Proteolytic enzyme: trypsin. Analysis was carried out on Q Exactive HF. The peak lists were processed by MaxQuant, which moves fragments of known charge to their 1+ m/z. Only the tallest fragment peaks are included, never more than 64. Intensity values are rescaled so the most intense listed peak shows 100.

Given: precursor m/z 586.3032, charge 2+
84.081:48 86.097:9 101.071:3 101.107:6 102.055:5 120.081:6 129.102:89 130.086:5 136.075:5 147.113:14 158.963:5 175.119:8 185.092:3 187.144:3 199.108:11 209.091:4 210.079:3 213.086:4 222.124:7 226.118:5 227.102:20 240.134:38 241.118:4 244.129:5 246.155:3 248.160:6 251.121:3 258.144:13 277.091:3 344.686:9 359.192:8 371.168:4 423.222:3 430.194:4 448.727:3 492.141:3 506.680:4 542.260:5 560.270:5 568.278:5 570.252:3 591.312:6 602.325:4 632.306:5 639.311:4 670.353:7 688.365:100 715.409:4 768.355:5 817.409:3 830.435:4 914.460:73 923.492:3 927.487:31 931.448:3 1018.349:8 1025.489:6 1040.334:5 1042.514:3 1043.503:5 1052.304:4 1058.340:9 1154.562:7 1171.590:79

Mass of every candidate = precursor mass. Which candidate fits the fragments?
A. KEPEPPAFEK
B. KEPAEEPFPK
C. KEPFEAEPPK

The answer is A.

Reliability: firm
Peaks accounted for:
- y6, 688.365
- y1-H2O, 129.102
- p, 1171.590
- y8, 914.460
- immonium K-NH3, 84.081
- b2-H2O, 240.134
- y1, 147.113
- b2, 258.144
- y6++, 344.686
- y6-H2O, 670.353
- y5, 591.312
- b9, 1025.489
- a1, 101.107
- immonium F, 120.081
- immonium E, 102.055
- internal PPAFE, 542.260
- y9, 1043.503
- y1-NH3, 130.086
- internal PEPPAF, 639.311
- b2-NH3, 241.118
- y7, 817.409
- y3, 423.222
- b8++, 448.727